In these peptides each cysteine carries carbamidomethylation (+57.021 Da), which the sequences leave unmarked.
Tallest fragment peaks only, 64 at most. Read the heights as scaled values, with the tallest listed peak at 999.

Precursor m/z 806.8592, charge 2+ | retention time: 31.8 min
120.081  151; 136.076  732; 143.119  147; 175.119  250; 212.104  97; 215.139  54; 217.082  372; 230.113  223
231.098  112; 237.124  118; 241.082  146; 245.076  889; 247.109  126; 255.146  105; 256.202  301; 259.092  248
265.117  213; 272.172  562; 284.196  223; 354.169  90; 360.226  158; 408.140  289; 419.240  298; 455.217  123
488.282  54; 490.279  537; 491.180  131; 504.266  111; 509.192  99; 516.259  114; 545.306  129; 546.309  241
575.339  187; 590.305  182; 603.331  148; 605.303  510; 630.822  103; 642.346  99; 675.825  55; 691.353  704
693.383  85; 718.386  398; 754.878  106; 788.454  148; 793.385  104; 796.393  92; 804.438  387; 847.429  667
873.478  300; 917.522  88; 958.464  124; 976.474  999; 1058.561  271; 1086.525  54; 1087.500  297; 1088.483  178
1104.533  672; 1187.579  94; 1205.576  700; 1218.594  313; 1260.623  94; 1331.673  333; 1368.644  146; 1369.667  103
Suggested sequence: DEYTQEEIDAFPR
Posterior probability: 99%
Chemical formula: C70H101N17O27; Calculated mass: 1611.7053 Da; Precursor mass error: -0.9 ppm; Protein's organism: Homo sapiens; Measured neutral mass: 1611.704 Da; Order taken from the database: D1-E2
Identified fragments:
mz,ion
175.119,y1 +R
272.172,y2 +P
419.240,y3 +F
490.279,y4 +A
605.303,y5 +D
718.386,y6 +I
847.429,y7 +E
976.474,y8 +E
1104.533,y9 +Q
1205.576,y10 +T
1368.644,y11 +Y
245.076,b2 +DE
408.140,b3 +Y
509.192,b4 +T
255.146,y2-NH3
958.464,y8-H2O
1086.525,y9-H2O
1087.500,y9-NH3
1187.579,y10-H2O
675.825,y11-H2O 2+
491.180,b4-H2O
217.082,a2
212.104,internal TQ-H2O
230.113,internal TQ
231.098,internal EE-CO
237.124,internal YT-CO
241.082,internal EE-H2O
247.109,internal YT-H2O
259.092,internal EE
265.117,internal YT
120.081,immonium F
136.076,immonium Y

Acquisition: The material is from Homo sapiens. The sample: run type: fraction series; strain: Hep3B; material: cells; health: hepatocellular carcinoma; method: Q Exactive, data-dependent LC-MS/MS; fraction: fraction 16. Peptides were fragmented with HCD.